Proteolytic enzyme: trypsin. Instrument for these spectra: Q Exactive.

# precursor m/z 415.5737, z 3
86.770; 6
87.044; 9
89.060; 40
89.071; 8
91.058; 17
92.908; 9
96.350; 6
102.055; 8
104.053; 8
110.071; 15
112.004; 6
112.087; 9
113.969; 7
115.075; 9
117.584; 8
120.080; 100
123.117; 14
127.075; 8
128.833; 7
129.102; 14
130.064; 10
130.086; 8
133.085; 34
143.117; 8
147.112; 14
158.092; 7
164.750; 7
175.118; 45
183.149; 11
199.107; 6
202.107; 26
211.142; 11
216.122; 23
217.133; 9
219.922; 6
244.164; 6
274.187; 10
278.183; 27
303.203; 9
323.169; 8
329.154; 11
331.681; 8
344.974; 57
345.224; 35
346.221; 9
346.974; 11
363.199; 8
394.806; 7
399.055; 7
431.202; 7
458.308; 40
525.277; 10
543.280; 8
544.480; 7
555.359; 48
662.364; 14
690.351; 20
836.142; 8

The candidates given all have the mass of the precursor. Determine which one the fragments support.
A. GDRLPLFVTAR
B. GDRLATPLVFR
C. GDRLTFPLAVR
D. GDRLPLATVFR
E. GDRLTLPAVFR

GDRLTFPLAVR, candidate C. Compare the matched b and y ions: 2 for A, 2 for B, 9 for C, 2 for D and 3 for E.

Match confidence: 0.99
Fragment ions: 120.080 -> imm. F, 555.359 -> y5+, 175.118 -> y1+, 458.308 -> y4+, 345.224 -> y3+, 278.183 -> y5++, 690.351 -> b6+, 662.364 -> a6+, 329.154 -> b3+, 274.187 -> y2+, 525.277 -> b5-H2O+, 112.087 -> imm. R-NH3, 543.280 -> b5+, 158.092 -> y1-NH3+